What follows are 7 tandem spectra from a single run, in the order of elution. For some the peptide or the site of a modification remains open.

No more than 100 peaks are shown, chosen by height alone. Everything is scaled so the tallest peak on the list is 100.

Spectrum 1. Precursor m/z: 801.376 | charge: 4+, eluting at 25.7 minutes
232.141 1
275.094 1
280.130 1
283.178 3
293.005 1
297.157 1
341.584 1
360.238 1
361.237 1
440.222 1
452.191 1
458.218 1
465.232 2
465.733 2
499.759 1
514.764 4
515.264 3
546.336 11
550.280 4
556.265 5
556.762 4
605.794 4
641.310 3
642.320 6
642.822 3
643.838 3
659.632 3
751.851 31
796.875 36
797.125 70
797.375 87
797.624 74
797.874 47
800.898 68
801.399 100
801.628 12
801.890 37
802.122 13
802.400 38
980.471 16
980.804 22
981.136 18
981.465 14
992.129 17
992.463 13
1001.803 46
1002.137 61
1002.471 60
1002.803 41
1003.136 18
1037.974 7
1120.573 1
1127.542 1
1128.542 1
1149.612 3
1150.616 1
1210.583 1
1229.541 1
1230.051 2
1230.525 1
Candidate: no confident match

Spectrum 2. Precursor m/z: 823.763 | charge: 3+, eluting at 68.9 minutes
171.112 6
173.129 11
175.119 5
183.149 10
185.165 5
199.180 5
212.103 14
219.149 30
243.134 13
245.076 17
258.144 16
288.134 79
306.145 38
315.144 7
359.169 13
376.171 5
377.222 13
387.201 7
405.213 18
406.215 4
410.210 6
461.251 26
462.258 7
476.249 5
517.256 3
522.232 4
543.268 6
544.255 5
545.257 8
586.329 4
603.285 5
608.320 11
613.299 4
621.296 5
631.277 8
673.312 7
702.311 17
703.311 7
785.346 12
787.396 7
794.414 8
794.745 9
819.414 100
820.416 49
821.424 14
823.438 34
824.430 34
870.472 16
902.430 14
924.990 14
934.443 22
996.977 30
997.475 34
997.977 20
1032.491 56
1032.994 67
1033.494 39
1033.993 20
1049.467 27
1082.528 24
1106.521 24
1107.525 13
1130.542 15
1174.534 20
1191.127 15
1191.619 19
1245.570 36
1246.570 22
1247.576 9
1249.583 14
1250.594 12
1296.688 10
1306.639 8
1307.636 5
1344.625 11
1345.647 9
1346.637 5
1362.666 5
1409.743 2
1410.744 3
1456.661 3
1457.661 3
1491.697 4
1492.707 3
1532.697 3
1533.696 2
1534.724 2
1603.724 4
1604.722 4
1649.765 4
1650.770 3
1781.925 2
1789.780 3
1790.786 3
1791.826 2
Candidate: DPAHTVPELIELLQKGDGNAHSK (prob. 30%)
Fragment annotation:
522.232  b5
603.285  b6-H2O
613.299  y6
621.296  b6
785.346  y8
924.990  y17(2+)
1410.744  b13-H2O

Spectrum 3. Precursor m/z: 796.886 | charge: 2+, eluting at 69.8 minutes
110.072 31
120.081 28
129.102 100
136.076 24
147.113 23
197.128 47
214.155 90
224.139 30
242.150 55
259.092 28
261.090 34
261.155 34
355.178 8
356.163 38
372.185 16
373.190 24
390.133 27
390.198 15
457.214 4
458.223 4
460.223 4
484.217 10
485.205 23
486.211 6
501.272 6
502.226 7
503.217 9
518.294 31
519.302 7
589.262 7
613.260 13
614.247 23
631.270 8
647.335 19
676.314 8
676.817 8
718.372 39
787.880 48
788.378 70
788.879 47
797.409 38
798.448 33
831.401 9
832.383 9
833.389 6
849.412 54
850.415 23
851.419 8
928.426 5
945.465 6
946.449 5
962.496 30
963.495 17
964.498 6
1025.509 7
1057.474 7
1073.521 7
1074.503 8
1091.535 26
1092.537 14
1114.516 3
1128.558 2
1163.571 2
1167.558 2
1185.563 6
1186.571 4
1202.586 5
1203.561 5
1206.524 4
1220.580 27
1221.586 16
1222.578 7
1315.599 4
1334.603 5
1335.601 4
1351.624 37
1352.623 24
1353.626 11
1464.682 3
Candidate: no confident match

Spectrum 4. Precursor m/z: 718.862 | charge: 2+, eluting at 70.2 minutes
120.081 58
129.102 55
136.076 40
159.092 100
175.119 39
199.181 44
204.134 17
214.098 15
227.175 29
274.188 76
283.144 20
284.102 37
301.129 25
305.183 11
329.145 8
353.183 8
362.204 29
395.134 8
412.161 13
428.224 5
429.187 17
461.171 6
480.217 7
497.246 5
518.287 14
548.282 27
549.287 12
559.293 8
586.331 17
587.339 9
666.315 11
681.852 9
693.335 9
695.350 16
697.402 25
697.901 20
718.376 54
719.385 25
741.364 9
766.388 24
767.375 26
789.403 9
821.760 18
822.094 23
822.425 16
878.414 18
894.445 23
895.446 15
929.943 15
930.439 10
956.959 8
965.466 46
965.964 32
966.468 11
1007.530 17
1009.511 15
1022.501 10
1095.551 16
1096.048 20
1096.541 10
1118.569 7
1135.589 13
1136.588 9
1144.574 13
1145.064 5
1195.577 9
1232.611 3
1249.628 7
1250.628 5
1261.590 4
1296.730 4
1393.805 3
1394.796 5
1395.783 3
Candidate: WNQLQAFWGTGK selected as M+1 (prob. 90%)
PTMs: none
Matched intensity: 39%
Order not shown by the fragments: G11-K12
Fragment annotation:
120.081  Imm-F
129.102  y1-H2O
159.092  Imm-W
204.134  y2
284.102  b2-NH3
301.129  b2
305.183  y3
362.204  y4
412.161  b3-NH3
429.187  b3
548.282  y5
549.287  y5 iso1
559.293  y10-H2O(2+)
695.350  y6
741.364  b6
766.388  y7
894.445  y8
895.446  y8 iso1
1007.530  y9
1118.569  y10-NH3
1135.589  y10
1136.588  y10 iso1
1232.611  y11-NH3
1249.628  y11
1250.628  y11 iso1

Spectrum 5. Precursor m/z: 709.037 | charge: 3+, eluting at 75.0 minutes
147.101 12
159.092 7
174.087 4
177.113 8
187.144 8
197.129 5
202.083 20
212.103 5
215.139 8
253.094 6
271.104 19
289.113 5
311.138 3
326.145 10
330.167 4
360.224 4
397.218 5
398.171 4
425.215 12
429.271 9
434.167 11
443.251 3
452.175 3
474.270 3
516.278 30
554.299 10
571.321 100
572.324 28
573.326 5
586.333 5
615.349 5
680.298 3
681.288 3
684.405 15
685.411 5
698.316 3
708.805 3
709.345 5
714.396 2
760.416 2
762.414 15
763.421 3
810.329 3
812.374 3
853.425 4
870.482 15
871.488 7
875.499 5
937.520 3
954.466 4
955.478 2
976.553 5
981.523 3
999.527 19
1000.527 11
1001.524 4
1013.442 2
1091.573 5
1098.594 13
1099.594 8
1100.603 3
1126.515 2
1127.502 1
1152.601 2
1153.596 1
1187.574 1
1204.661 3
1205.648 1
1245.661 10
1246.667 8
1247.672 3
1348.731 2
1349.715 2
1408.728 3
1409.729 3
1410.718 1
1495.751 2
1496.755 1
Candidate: unknown
Seems to contain ions of: LTLDTIFVPNTGK, 2+, precursor 709.90. Ions: b2 215.139, b4 443.251, y5 516.278, y6 615.349, y7 762.414, y8 875.499, y10 1091.573, y11 1204.661

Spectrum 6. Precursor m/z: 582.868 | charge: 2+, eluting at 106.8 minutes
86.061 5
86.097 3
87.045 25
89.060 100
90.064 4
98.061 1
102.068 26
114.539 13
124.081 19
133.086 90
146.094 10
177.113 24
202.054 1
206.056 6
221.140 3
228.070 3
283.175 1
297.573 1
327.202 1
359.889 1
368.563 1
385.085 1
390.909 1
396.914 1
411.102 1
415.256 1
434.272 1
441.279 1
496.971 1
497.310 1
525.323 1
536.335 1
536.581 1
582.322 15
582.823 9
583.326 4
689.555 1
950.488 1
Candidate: unknown

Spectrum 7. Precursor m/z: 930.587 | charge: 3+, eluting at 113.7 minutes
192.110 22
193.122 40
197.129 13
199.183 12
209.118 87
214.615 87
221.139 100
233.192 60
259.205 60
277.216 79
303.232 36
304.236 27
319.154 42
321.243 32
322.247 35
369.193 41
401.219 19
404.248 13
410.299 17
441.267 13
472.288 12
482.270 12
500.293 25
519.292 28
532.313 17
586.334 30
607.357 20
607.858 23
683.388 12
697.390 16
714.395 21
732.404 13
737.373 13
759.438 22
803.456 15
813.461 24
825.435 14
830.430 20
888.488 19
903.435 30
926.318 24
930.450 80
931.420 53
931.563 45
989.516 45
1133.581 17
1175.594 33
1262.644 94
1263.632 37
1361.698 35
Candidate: not identified

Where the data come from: Species of origin: Mus musculus. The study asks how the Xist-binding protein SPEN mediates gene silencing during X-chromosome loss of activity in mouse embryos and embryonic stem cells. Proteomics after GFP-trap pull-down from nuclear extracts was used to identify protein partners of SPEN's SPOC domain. Proteins were subjected to digestion with trypsin. Tandem mass spectra were obtained on Q Exactive HF-X by means of HCD fragmentation.